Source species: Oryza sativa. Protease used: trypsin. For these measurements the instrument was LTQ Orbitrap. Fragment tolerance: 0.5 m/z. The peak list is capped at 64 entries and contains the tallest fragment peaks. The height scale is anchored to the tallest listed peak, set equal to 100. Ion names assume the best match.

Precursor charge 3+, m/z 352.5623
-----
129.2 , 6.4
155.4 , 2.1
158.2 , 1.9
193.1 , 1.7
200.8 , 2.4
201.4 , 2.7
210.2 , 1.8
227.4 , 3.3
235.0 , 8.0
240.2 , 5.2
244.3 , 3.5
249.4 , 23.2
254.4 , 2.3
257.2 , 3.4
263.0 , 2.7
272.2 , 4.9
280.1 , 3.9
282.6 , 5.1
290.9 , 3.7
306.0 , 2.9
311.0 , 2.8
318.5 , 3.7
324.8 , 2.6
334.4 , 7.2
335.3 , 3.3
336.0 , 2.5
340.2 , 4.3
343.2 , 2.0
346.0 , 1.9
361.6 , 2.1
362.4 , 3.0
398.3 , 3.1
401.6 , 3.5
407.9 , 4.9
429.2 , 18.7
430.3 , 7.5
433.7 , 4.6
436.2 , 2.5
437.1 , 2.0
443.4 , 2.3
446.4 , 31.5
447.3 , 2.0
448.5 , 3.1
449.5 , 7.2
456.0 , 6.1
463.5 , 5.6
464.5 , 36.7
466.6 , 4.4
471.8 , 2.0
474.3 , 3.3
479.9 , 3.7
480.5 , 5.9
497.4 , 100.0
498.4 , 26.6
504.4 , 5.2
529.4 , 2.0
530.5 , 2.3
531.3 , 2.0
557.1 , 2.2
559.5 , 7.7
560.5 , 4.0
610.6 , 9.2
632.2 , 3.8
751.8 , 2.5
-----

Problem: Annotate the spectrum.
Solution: 244.3 -> y(2), 249.4 -> y(4)^2, 429.2 -> b(4)-NH3, 430.3 -> b(4)-NH3 M+1, 446.4 -> b(4), 447.3 -> b(4) M+1, 464.5 -> y(8)^2, 497.4 -> y(4), 498.4 -> y(4) M+1, 559.5 -> b(5), 610.6 -> y(5)

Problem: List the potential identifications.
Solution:
  KGFILPRPK (confidence 99%)